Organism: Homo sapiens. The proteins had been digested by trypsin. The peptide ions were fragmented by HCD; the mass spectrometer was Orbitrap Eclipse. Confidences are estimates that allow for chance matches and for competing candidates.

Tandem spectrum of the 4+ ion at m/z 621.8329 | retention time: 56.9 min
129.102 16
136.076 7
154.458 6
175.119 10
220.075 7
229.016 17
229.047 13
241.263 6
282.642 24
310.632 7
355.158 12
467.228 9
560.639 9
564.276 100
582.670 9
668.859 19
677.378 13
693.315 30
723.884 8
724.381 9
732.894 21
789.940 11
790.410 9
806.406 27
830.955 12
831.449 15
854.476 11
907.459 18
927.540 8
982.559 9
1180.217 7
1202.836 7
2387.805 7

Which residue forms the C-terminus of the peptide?
R (arginine).

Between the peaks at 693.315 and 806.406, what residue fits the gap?
The match is leucine or isoleucine (L/I): gap 113.091, residue mass 113.084.

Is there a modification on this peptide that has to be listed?
No, there is none to report.

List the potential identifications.
KLQQENLKPQEQLTLEPYER [99%]

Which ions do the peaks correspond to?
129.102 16 unknown
136.076 7 immonium Y
154.458 6 unknown
175.119 10 y1
220.075 7 unknown
229.016 17 unknown
229.047 13 unknown
241.263 6 unknown
282.642 24 y4(2+)
310.632 7 unknown
355.158 12 unknown
467.228 9 y3
560.639 9 unknown
564.276 100 y4
582.670 9 unknown
668.859 19 b11(2+)
677.378 13 unknown
693.315 30 y5
723.884 8 b12-H2O(2+)
724.381 9 b12-NH3(2+)
732.894 21 b12(2+)
789.940 11 unknown
790.410 9 unknown
806.406 27 y6
830.955 12 b14-H2O(2+)
831.449 15 b14-NH3(2+)
854.476 11 b7
907.459 18 y7
927.540 8 unknown
982.559 9 b8
1180.217 7 unknown
1202.836 7 unknown
2387.805 7 unknown

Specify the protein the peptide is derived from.
RNA 2'-O-methyltransferase FBLL1 (FBLL1, A6NHQ2), residues 297 to 316.

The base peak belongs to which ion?
m/z 564.276 represents y4, namely the last 4 residues (PYER), charge 1+.